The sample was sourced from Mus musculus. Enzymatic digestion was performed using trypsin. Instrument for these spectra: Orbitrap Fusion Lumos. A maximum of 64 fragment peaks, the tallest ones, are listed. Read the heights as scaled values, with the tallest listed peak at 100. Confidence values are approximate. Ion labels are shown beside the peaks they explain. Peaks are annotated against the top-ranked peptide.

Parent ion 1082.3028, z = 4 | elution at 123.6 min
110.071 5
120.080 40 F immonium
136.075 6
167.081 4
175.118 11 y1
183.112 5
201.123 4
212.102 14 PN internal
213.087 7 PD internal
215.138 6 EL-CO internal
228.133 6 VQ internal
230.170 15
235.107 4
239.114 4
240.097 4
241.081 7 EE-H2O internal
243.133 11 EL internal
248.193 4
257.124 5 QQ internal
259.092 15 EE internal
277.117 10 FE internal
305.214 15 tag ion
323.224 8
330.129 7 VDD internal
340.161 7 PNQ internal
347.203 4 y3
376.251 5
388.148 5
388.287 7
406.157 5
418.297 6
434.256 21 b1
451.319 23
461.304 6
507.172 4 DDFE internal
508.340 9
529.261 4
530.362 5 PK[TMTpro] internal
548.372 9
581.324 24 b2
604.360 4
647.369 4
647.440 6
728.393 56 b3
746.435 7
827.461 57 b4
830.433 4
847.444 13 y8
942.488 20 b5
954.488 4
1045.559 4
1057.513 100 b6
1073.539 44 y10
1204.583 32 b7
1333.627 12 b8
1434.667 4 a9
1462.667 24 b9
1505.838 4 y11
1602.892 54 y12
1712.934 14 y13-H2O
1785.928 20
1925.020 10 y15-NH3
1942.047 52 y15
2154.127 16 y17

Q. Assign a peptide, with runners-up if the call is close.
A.
#1 [TMTpro]-EFFVDDFEELLEVQQPDPNQPK[TMTpro]PEGAQMLATR (very strong)

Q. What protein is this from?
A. Disco interacting protein 2 homolog C (Dip2c, E9PWR4), residues 275 to 306.